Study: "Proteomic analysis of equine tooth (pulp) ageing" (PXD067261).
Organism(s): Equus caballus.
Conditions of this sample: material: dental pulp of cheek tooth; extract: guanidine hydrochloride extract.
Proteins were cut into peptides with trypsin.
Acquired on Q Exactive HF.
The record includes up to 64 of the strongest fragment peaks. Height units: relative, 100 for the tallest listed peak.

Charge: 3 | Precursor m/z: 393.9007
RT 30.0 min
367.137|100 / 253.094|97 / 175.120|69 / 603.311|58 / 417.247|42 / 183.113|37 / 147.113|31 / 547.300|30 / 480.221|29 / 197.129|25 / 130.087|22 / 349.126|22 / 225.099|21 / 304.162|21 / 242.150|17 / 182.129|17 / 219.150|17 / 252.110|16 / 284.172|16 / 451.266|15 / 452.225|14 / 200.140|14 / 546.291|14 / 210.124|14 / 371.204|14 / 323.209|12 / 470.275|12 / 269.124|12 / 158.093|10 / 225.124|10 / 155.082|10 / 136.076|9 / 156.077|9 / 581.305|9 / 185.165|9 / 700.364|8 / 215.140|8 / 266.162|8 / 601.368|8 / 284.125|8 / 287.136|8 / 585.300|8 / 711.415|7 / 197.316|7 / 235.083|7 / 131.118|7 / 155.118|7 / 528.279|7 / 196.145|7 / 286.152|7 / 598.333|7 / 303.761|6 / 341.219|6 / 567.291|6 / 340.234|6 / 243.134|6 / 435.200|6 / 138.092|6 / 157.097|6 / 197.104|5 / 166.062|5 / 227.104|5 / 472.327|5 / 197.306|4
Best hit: QVLQLQVSHK
Match probability: 0.99
Elemental formula: C52H90N16O15
Calculated mass: 1178.6772 Da
Precursor error: +2.6 ppm
Cleavages seen: 7 of 9
Protein match: Ribosome-binding protein 1 (RRBP1, F7D6P8)
Location: 886-895
Precursor neutral mass: 1178.680 Da
Assigned peaks:
- 147.113: y1
- 130.087: y1-17
- 284.172: y2
- 451.266: b4-18
- 200.140: a2
- 210.124: b2-18
- 371.204: y3
- 323.209: b3-18
- 470.275: y4
- 581.305: y5-17
- 266.162: y2-18
- 711.415: y6
- 598.333: y5
- 341.219: b3
Probably co-isolated: DHNIPGELER [z=3] - y1 175.120, b2 253.094, y2 304.162, b3 367.137, y3 417.247, b4 480.221, y4 546.291, y5 603.311, y6 700.364